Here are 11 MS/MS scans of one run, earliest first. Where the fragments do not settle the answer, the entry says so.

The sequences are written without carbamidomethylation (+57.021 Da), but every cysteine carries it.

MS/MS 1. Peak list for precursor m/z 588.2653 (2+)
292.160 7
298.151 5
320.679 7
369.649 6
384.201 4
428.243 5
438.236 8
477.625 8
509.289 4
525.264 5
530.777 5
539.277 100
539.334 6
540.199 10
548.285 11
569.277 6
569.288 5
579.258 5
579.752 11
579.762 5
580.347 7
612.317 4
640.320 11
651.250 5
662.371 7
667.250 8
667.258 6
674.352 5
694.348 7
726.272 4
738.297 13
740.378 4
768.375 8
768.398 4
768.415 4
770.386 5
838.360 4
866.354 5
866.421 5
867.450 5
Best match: RTGS[+79.9663]NAAQYK
ID confidence: fair, 75%
Alternatives: RT[+79.9663]GSNAAQYK - speculative, 15%
The doubt is over which residue is modified.
Fragment ions, taking the likeliest candidate: 539.277 = p-H3PO4++, 738.297 = b7, 579.752 = p-NH3++, 640.320 = b7-H3PO4, 768.375 = b8-H3PO4, 438.236 = y3, 694.348 = y6, 369.649 = b7++, 569.277 = b6-H3PO4, 667.258 = b6, 866.354 = b8, 579.762 = p-H2O++ isotope, 579.258 = p-H2O++, 298.151 = b3-NH3, 838.360 = a8, 384.201 = b4-H3PO4

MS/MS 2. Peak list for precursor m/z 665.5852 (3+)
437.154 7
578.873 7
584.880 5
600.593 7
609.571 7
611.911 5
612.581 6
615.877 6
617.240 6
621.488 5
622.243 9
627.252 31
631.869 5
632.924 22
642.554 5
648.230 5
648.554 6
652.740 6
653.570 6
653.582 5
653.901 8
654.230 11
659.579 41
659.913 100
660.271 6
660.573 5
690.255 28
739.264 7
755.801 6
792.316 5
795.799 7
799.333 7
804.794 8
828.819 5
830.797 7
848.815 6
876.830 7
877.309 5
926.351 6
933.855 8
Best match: QNGSNDSDRY[+79.9663]SDNEEGK
ID confidence: tentative, 60%
Alternatives: QNGSNDSDRYS[+79.9663]DNEEGK - speculative, 20%; QNGSNDS[+79.9663]DRYSDNEEGK - speculative, 10%
The doubt is over which residue is modified.
Fragment ions, taking the likeliest candidate: 659.913 = p-NH3+++, 659.579 = p-H2O+++, 690.255 = y11++, 632.924 = p-H3PO4+++, 933.855 = y16++, 804.794 = y13++, 876.830 = y15++, 739.264 = y12-NH3++, 795.799 = y13-H2O++, 652.740 = b11++

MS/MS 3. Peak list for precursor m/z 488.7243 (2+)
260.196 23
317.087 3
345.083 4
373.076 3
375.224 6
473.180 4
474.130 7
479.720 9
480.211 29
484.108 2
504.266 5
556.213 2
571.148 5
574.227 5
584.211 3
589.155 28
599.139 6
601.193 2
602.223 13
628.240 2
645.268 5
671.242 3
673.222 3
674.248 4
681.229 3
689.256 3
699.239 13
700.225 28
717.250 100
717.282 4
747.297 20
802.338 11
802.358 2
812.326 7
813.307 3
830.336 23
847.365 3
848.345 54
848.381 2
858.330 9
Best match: KTY[+79.9663]EDLK
ID confidence: good, 95%
Alternatives: KTY[+79.9663]EDIK - speculative, 5%
Leucine and isoleucine cannot be told apart here.
Fragment ions, taking the likeliest candidate: 717.250 = b5, 848.345 = y6, 480.211 = p-NH3++, 700.225 = b5-NH3, 589.155 = internal TY[+79.9663]ED, 260.196 = y2, 830.336 = b6, 747.297 = y5, 602.223 = b4, 699.239 = b5-H2O, 802.338 = a6, 479.720 = p-H2O++, 474.130 = internal TY[+79.9663]E, 812.326 = b6-H2O, 375.224 = y3, 504.266 = y4, 574.227 = a4, 345.083 = internal TY[+79.9663], 473.180 = b3, 689.256 = a5, 813.307 = b6-NH3, 584.211 = b4-H2O, 601.193 = internal Y[+79.9663]EDL

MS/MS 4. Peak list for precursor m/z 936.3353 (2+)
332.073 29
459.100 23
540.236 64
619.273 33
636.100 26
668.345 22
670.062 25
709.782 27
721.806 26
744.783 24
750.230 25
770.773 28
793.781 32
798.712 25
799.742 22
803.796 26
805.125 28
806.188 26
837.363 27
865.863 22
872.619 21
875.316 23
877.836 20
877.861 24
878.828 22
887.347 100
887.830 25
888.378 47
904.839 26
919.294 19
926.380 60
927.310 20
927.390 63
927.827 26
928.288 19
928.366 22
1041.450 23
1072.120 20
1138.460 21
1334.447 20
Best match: S[+79.9663]M[+15.9949]GSQEDDSGNKPSSYS
ID confidence: tentative, 45%
Alternatives: SM[+15.9949]GS[+79.9663]QEDDSGNKPSSYS - speculative, 30%; SM[+15.9949]GSQEDDS[+79.9663]GNKPSSYS - speculative, 5%; other - speculative, 20%
The doubt is over which residue is modified.
Fragment ions, taking the likeliest candidate: 887.347 = p-H3PO4++, 540.236 = y5, 793.781 = b15-NH3++, 709.782 = b14-H3PO4++, 927.827 = p-NH3++, 875.316 = b16-NH3++, 459.100 = b4, 1041.450 = y10, 1138.460 = y11-H2O

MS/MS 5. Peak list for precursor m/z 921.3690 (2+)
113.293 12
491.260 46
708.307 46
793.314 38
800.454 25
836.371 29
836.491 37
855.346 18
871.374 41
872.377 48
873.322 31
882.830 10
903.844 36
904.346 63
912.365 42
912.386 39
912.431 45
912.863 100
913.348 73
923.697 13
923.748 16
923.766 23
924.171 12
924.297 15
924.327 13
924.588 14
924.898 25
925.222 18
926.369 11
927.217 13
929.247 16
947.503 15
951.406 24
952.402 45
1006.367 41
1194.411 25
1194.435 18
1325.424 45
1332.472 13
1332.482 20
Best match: GPENLHY[+79.9663]DQGCQTSR
ID confidence: good, 90%
Fragment ions: 912.863 = p-NH3++, 872.377 = p-H3PO4++, 491.260 = y4, 708.307 = y6, 912.365 = p-H2O++, 1006.367 = b8, 873.322 = b7-H2O, 836.371 = y7, 951.406 = y8, 1194.435 = y9

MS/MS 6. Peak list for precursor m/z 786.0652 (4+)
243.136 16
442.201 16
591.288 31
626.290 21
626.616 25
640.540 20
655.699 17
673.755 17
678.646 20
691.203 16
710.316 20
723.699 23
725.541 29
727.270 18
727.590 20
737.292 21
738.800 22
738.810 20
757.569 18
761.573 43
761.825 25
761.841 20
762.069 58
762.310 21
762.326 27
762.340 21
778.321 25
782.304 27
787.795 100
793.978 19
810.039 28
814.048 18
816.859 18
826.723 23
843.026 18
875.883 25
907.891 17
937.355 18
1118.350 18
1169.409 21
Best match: NEEDEGHSNSS[+79.9663]PRHS[+79.9663]EAATAQREEWK
ID confidence: speculative, 15%
Alternatives: NEEDEGHS[+79.9663]NSS[+79.9663]PRHSEAATAQREEWK - speculative, 10%; NEEDEGHSNS[+79.9663]S[+79.9663]PRHSEAATAQREEWK - speculative, 10%; NEEDEGHSNSS[+79.9663]PRHSEAAT[+79.9663]AQREEWK - speculative, 5%; other - tentative, 60%
The doubt is over which residue is modified.
Fragment ions, taking the likeliest candidate: 762.069 = p-H3PO4++++ 2nd isotope, 761.573 = p-H3PO4++++, 591.288 = y4, 762.326 = p-H3PO4++++ 3rd isotope, 761.825 = p-H3PO4++++ isotope

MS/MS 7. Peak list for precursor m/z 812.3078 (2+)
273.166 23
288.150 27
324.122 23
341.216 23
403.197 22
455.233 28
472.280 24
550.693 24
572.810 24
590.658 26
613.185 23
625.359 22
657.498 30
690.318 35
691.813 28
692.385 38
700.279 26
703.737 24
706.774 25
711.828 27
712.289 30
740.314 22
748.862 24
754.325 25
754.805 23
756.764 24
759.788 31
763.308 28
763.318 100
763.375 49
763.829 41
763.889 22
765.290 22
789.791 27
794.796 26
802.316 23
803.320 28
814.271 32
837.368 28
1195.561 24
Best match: ISGSGSNSDMMENS[+79.9663]K
ID confidence: speculative, 25%
Alternatives: ISGSGSNS[+79.9663]DMMENSK - speculative, 15%; ISGSGS[+79.9663]NSDMMENSK - speculative, 10%; other - tentative, 50%
The doubt is over which residue is modified.
Fragment ions, taking the likeliest candidate: 763.318 = p-H3PO4++, 690.318 = b8, 706.774 = y14-H3PO4++, 703.737 = y13-NH3++

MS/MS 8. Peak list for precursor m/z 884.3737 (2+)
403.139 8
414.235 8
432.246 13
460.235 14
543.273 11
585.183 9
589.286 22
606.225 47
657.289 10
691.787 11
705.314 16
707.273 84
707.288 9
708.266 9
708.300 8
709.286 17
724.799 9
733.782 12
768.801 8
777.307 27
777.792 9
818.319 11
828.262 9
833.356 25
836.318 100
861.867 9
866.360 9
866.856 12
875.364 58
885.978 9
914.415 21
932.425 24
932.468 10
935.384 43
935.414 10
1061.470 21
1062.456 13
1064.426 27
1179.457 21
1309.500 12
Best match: LTSSAEDEVETTY[+79.9663]SR
ID confidence: firm, 99%
Fragment ions: 836.318 = y6, 707.273 = y5, 875.364 = p-H2O++, 606.225 = y4, 935.384 = y7, 1064.426 = y8, 777.307 = y13++, 833.356 = b8, 932.425 = b9, 589.286 = b6, 1179.457 = y9, 914.415 = b9-H2O, 1061.470 = b10, 460.235 = b5, 432.246 = a5, 733.782 = y12++, 818.319 = y6-H2O, 768.801 = y13-NH3++

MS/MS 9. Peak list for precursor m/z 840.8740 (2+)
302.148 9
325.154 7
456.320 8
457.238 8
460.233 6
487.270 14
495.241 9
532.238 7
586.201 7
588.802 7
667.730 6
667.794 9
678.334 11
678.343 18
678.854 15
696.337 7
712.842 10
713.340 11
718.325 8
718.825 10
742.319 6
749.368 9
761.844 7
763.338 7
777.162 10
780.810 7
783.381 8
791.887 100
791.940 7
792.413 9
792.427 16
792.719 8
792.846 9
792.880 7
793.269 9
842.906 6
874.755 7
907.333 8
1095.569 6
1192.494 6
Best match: SASPY[+79.9663]PSHSLSSPQR
ID confidence: fair, 65%
Alternatives: SAS[+79.9663]PYPSHSLSSPQR - speculative, 20%; other - speculative, 15%
The doubt is over which residue is modified.
Fragment ions, taking the likeliest candidate: 791.887 = p-H3PO4++, 487.270 = y4, 718.825 = y12++ isotope, 718.325 = y12++, 907.333 = b8, 325.154 = b4-H2O, 586.201 = b5, 761.844 = y13++, 1095.569 = y10

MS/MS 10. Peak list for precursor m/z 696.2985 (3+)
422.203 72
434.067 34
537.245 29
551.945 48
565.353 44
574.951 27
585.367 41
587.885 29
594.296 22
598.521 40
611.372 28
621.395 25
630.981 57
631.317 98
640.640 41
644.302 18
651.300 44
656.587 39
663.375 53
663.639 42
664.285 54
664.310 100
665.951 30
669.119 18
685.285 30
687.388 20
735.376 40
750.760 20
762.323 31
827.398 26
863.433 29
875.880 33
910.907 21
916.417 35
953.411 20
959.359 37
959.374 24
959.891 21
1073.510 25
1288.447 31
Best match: S[+79.9663]VS[+79.9663]PSPSVLSEGRDEPQR
ID confidence: tentative, 60%
Alternatives: S[+79.9663]VSPS[+79.9663]PSVLSEGRDEPQR - speculative, 20%; SVS[+79.9663]PS[+79.9663]PSVLSEGRDEPQR - speculative, 5%
The doubt is over which residue is modified.
Fragment ions, taking the likeliest candidate: 551.945 = y15+++, 663.639 = p-H3PO4+++, 735.376 = y13++, 916.417 = b9-H3PO4, 434.067 = b3, 537.245 = y9++, 827.398 = y15++, 1073.510 = y9, 910.907 = y16++, 644.302 = y5

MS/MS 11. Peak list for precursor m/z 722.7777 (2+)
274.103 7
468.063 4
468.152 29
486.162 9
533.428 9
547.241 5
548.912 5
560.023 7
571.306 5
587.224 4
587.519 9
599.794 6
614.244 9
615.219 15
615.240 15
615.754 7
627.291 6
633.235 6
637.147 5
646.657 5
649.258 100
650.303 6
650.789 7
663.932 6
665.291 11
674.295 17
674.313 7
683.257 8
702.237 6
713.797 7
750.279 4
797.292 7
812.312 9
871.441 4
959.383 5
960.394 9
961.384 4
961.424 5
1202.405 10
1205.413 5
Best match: ELY[+79.9663]FYPGCCR
ID confidence: good, 90%
Fragment ions: 649.258 = y5, 468.152 = b3-H2O, 615.219 = b4-H2O, 1202.405 = y8, 486.162 = b3, 812.312 = y6, 633.235 = b4, 959.383 = y7

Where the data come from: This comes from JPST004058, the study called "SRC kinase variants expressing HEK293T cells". The analysed material came from Homo sapiens. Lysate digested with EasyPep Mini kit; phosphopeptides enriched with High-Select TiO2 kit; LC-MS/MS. Experimental condition: strain: HEK293T; material: cell lysate; extract: TiO2 phosphopeptide enrichment. The proteins underwent trypsin digestion.